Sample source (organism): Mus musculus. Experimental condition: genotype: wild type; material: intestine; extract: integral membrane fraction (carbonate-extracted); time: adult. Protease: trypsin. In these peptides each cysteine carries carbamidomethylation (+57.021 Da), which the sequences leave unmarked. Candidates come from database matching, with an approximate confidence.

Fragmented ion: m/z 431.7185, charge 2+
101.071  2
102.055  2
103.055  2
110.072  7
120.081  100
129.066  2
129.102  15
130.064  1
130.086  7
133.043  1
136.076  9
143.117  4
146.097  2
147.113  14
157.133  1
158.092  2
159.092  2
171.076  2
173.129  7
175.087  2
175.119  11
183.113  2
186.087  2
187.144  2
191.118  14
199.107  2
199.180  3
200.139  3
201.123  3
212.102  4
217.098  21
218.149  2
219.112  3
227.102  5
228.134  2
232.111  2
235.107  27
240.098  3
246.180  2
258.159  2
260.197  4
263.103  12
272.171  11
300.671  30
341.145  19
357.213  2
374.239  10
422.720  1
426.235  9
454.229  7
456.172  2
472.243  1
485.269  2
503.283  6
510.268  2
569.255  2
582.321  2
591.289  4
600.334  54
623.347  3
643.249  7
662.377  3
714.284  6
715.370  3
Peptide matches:
  FDPENIK 99%
Theoretical neutral mass: 861.4232 Da; Precursor mass error: -0.9 ppm; Matched intensity: 65%; Precursor neutral mass: 861.422 Da; Order not fixed by the main ion series: F1-D2
Fragment annotation: y(1) = 147.113; y(2) = 260.197; y(3) = 374.239; y(4) = 503.283; y(5) = 600.334; y(5)(2+) = 300.671; b(2) = 263.103; y(1)-18 = 129.102; y(1)-17 = 130.086; y(3)-17 = 357.213; y(4)-18 = 485.269; y(5)-18 = 582.321; a(2) = 235.107; internal-PE-28 = 199.107; internal-NI-28 = 200.139; internal-PE = 227.102; internal-NI = 228.134; internal-PEN = 341.145; internal-PENI = 454.229; internal-DPEN = 456.172; E immonium = 102.055; F immonium = 120.081